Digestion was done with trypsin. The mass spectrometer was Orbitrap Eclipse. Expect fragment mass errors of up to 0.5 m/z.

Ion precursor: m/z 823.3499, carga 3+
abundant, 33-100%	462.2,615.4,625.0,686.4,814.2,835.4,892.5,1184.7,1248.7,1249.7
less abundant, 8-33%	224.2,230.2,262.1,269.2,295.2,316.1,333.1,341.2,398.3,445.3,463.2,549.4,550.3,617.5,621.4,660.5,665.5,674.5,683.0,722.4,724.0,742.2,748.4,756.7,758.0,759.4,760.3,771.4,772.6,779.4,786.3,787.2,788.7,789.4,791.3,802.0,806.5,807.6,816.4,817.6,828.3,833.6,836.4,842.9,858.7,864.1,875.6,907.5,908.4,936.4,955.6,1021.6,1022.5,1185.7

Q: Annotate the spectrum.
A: 262.1 = b2; 316.1 = b3-NH3; 333.1 = b3; 445.3 = y4-NH3 or b4-NH3; 462.2 = b4 or y4; 549.4 = y5; 625.0 = y11++; 660.5 = y12++; 722.4 = b6; 748.4 = y7; 835.4 = b7; 836.4 = b7 isotope; 892.5 = b8; 908.4 = y8; 955.6 = y17++; 1248.7 = y11; 1249.7 = y11 isotope

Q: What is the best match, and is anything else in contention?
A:
1. M[+15.9949]NAEPYLGPC[+57.0215]APDQC[+57.0215]QASPAM[+15.9949]K [99%]

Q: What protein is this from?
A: Protein kinase (TGME49_231070, S8F667), residues 1253 to 1274.

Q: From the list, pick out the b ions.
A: b2, b3, b6, b7 and b8.